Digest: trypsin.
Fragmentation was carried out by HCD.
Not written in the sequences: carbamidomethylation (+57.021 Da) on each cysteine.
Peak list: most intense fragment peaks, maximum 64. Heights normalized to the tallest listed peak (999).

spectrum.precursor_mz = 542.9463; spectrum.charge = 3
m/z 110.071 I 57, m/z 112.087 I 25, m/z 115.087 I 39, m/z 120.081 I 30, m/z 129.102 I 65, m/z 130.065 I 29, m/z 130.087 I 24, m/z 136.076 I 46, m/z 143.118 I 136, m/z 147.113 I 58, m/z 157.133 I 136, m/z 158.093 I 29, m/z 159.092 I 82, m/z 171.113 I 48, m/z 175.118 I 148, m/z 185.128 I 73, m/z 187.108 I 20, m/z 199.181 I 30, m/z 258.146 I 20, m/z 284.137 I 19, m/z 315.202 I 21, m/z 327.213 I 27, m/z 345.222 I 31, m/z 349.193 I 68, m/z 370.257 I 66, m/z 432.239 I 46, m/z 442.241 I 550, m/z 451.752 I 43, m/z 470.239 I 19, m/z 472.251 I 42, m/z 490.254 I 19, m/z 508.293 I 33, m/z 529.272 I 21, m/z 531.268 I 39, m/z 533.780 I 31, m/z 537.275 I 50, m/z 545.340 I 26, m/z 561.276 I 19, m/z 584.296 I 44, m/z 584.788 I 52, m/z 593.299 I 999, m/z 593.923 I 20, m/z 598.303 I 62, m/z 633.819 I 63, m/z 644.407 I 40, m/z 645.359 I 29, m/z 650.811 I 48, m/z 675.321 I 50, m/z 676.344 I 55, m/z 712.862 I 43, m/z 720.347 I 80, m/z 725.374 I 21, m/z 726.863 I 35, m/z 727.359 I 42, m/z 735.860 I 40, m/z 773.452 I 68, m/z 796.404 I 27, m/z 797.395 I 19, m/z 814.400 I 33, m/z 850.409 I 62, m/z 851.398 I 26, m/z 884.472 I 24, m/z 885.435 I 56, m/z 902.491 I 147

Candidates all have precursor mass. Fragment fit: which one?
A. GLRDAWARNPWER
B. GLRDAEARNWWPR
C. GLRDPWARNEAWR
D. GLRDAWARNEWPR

C fits best. Count of matched b and y ions: 7 for A, 7 for B, 15 for C and 7 for D.

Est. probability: 0.99
Fragment assignments: 112.087 (imm(R-17)), 143.118 (a(2)), 158.093 (y(1)-17), 159.092 (imm(W)), 171.113 (b(2)), 175.118 (y(1)), 284.137 (int(PW)), 327.213 (b(3)), 432.239 (y(3)), 442.241 (b(4)), 533.780 (b(9)(2+)), 537.275 (p-17(3+)), 561.276 (y(4)), 584.296 (y(9)-18(2+)), 584.788 (y(9)-17(2+)), 593.299 (y(9)(2+)), 598.303 (b(10)(2+)), 633.819 (b(11)(2+)), 650.811 (y(10)(2+)), 675.321 (y(5)), 720.347 (y(11)-17(2+)), 725.374 (b(6)), 726.863 (b(12)(2+)), 727.359 (b(12)(2+) isotope), 796.404 (b(7)), 814.400 (y(6)-17), 885.435 (y(7)-17)